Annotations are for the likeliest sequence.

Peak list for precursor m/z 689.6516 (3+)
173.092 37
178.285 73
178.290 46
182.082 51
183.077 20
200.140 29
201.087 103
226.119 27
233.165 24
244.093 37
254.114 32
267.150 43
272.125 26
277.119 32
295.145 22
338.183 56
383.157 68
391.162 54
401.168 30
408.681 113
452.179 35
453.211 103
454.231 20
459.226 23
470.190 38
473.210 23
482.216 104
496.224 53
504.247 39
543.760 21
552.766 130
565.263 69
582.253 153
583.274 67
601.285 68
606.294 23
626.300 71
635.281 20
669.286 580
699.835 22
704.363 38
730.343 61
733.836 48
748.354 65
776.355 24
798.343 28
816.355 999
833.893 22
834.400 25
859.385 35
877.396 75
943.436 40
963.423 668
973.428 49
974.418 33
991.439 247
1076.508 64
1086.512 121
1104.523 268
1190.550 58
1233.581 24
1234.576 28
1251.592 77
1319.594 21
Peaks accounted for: 182.082 -> y1+ | 338.183 -> y2+ | 453.211 -> y3+ | 582.253 -> y4+ | 669.286 -> y5+ | 816.355 -> y6+ | 408.681 -> y6++ | 963.423 -> y7+ | 482.216 -> y7++ | 1076.508 -> y8+ | 1190.550 -> y9+ | 1319.594 -> y10+ | 733.836 -> y11++ | 833.893 -> y13++ | 201.087 -> b2+ | 272.125 -> b3+ | 401.168 -> b4+ | 601.285 -> b6+ | 748.354 -> b7+ | 877.396 -> b8+ | 991.439 -> b9+ | 1104.523 -> b10+ | 1251.592 -> b11+ | 943.436 -> b16++ | 798.343 -> y6-H2O+ | 473.210 -> y7-H2O++ | 183.077 -> b2-H2O+ | 254.114 -> b3-H2O+ | 383.157 -> b4-H2O+ | 470.190 -> b5-H2O+ | 583.274 -> b6-H2O+ | 730.343 -> b7-H2O+ | 859.385 -> b8-H2O+ | 973.428 -> b9-H2O+ | 974.418 -> b9-NH3+ | 1086.512 -> b10-H2O+ | 1233.581 -> b11-H2O+ | 1234.576 -> b11-NH3+ | 173.092 -> a2+ | 244.093 -> int(EN) | 267.150 -> int(FF-CO) | 277.119 -> int(FE) | 295.145 -> int(FF) | 391.162 -> int(FEN) | 504.247 -> int(LFEN) | 834.400 -> y13++ 13C
Ranking: {"EAAESLFENLFFSEDRY": 0.99}
Modified residues: none
Formula: C94H131N21O32
Measured neutral mass: 2065.933 Da
Order taken from the database: E1-A2, S5-L6

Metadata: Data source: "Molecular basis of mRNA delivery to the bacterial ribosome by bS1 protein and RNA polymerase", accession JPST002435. Sample origin: Escherichia coli. Recorded for this sample: fraction: peptide SEC fraction 10. Proteins were subjected to digestion with trypsin. For these measurements the instrument was Orbitrap Fusion Lumos and fragmentation was done by HCD.